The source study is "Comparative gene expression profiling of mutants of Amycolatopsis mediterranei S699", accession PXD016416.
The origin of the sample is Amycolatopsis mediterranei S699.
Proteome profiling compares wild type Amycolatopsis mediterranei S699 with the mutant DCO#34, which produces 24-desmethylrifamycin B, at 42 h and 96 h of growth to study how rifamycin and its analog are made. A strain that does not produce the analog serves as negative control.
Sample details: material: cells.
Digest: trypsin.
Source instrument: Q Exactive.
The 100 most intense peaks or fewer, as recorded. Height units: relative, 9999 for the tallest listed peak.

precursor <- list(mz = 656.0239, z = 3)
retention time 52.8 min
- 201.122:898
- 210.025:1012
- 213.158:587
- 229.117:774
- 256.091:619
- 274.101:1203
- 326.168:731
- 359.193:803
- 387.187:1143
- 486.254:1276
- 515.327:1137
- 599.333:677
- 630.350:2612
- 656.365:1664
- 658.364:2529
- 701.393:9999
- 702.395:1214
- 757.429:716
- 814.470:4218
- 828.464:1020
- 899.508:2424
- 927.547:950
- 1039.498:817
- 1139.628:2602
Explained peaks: y4 515.327, y5 +D 630.350, y6 +A 701.393, y7 +I 814.470, y8 +L 927.547, y10 +PD 1139.628, b3 +GTD 274.101, b4 +I 387.187, b5 +V 486.254, b6 +L 599.333, b11 1039.498, b3-H2O 256.091, int DI-CO 201.122, int IV 213.158, int DI 229.117, int PDL 326.168, y6 isotope 702.395
Peptide: GTDIVLGGNPDLIADQVLR (very strong, 99%)
PTMs: none
Elemental formula: C85H144N24O29
Calculated monoisotopic mass: 1965.0531 Da
Explained intensity: 76%
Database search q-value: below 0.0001